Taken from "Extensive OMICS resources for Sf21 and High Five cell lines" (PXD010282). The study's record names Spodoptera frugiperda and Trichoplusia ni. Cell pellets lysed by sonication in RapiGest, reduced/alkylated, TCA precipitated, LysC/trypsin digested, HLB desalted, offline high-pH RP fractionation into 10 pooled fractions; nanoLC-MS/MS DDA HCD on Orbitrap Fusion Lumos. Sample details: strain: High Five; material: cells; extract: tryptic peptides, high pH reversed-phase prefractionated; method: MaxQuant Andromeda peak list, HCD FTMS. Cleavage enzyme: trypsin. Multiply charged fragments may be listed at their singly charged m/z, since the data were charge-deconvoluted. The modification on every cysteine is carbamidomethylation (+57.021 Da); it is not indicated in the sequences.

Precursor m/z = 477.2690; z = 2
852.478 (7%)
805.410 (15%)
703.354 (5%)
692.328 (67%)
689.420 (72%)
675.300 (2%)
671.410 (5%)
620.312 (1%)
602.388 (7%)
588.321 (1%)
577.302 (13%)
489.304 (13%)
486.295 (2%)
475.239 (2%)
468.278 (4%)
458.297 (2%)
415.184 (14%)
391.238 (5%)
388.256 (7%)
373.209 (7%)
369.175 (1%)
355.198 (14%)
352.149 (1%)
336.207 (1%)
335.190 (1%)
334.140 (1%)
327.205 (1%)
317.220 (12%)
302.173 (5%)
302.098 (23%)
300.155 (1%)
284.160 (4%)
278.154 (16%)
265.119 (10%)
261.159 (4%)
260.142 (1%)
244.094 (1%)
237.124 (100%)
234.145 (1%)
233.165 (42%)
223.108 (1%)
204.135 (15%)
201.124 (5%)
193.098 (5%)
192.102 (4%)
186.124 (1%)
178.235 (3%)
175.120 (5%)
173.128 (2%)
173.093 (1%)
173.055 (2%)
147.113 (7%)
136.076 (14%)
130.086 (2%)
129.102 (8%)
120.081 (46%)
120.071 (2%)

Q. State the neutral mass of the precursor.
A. The expression (m/z − 1.00728) × 2 evaluates to 952.523 Da.

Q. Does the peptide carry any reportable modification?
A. No, there is none to report.

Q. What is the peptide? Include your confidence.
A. TYSLTALGK
Reliability: confident, 99%
Next best: none

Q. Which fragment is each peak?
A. 147.113 y1+; 204.135 y2+; 317.220 y3+; 388.256 y4+; 489.304 y5+; 602.388 y6+; 689.420 y7+; 852.478 y8+; 265.119 b2+; 352.149 b3+; 129.102 y1-H2O+; 130.086 y1-NH3+; 186.124 y2-H2O+; 671.410 y7-H2O+; 336.207 y7-H2O++; 334.140 b3-H2O+; 237.124 a2+; 173.093 internal-TA; 173.128 internal-SL-CO; 201.124 internal-SL; 284.160 internal-SLT-H2O; 302.173 internal-SLT; 373.209 internal-SLTA; 136.076 Imm-Y

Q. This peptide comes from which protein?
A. RNA helicase (LOC113495785, A0A7E5VQB6, Trichoplusia ni), residues 932 to 940.

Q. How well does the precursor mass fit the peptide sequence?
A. Expected m/z 477.2687; deviation +0.5 ppm.

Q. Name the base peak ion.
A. You are looking at a2+ at m/z 237.124, which corresponds to the first 2 residues (TY), charge 1+, minus CO.